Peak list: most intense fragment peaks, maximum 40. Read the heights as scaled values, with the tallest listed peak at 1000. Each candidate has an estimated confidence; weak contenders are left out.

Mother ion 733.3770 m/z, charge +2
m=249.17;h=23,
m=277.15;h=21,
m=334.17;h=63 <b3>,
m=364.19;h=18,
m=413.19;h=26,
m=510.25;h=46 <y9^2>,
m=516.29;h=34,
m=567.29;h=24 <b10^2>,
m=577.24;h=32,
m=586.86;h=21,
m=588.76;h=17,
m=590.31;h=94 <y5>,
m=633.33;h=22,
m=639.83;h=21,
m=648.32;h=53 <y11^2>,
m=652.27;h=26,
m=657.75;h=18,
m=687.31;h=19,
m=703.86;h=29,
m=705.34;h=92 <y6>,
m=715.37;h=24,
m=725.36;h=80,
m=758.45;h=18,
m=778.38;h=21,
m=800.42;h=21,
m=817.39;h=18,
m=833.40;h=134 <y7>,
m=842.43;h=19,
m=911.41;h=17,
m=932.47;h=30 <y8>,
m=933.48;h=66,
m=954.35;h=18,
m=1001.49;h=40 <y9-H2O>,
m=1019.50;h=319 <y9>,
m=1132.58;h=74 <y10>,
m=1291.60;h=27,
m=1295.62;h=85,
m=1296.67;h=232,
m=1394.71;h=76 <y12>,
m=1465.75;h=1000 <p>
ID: AVYISVQDKEGEK (confidence 99%)
Modifications: none | Precursor mass error: -4.5 ppm | Intensity explained: 68% | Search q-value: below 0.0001 | Protein's organism: Homo sapiens | Neutral mass: 1464.739 Da

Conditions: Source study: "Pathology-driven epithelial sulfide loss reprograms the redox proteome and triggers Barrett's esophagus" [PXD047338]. The sample material stems from Homo sapiens. Sample details: material: esophageal biopsy. The sample was digested using trypsin. The mass spectrometer was timsTOF Pro 2.